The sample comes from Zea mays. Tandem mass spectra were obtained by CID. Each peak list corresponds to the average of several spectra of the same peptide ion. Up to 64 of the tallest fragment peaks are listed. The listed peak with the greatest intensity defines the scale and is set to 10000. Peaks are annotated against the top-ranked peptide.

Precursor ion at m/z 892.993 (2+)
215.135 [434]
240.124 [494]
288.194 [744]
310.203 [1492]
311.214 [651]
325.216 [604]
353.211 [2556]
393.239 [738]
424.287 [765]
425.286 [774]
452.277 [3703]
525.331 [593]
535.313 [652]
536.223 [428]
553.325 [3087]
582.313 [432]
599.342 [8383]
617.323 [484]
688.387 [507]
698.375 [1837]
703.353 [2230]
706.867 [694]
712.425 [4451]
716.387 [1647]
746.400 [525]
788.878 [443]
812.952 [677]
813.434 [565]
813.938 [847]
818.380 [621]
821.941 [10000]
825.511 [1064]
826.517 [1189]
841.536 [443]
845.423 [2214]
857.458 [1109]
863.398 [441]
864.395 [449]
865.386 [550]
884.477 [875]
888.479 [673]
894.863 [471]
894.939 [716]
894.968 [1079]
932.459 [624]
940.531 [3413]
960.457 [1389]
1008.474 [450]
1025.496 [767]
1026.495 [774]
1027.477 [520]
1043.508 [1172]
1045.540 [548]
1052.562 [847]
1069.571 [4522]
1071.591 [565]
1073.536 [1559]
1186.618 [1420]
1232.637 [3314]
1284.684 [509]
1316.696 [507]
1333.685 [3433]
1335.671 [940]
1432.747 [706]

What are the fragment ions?
288.19 (y(2)), 599.34 (y(5)), 712.43 (y(6)), 825.51 (y(7)), 940.53 (y(8)), 1069.57 (y(9)), 1232.64 (y(10)), 1333.69 (y(11)), 1432.75 (y(12)), 821.94 (y(14)^2+), 857.46 (y(15)^2+), 353.21 (b(4)), 452.28 (b(5)), 553.33 (b(6)), 716.39 (b(7)), 845.42 (b(8)), 960.46 (b(9)), 1073.54 (b(10)), 1186.62 (b(11)), 582.31 (y(5)-17), 1052.56 (y(9)-17), 812.95 (y(14)-18^2+), 813.43 (y(14)-17^2+), 535.31 (b(6)-18), 698.38 (b(7)-18), 325.22 (a(4)), 424.29 (a(5)), 525.33 (a(6)), 688.39 (a(7)), 932.46 (a(9)), 1045.54 (a(10)), 884.48 (prec-17^2+), 310.20 (PLV internal), 703.35 (PLVTYE internal), 813.94 (y(14)-17^2+ iso1)

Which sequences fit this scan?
{"AAPLVTYEDILPDVLR": 0.99}